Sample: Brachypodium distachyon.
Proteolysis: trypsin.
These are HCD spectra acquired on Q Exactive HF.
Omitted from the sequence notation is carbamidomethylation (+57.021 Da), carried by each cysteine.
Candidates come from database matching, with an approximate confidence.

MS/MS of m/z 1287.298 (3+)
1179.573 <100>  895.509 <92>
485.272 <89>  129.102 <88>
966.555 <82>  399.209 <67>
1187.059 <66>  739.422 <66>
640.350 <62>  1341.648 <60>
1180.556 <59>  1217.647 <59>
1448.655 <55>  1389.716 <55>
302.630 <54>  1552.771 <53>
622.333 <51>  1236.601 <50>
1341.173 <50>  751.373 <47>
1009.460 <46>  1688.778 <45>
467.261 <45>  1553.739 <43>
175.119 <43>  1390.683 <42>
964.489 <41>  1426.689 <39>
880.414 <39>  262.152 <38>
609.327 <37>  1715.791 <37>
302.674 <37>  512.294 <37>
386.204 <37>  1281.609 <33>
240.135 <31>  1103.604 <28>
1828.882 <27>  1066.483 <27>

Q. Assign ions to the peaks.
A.
175.119  y1
262.152  y2
386.204  b4
399.209  y3
467.261  b5-H2O
485.272  b5
512.294  y4
609.327  y11 2+
622.333  b6
640.350  y5
739.422  y6
751.373  b7
880.414  b8
895.509  y8
964.489  y17 2+
966.555  y9
1009.460  b9
1066.483  b10
1103.604  y10
1179.573  b11
1217.647  y11
1236.601  b12
1281.609  precursor-NH3 3+
1341.173  y25 2+
1389.716  y13
1448.655  b14
1552.771  y14
1828.882  y16

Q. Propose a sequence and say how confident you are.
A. GAEKVHEEEGIGPDQLAGDVLYYGDNHAGVVQLHSR (confident, 99%)

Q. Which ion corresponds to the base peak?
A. Assignment for m/z 1179.573: b11, i.e. the first 11 residues (GAEKVHEEEGI), charge 1+.

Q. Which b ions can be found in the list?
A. b4, b5, b6, b7, b8, b9, b10, b11, b12 and b14.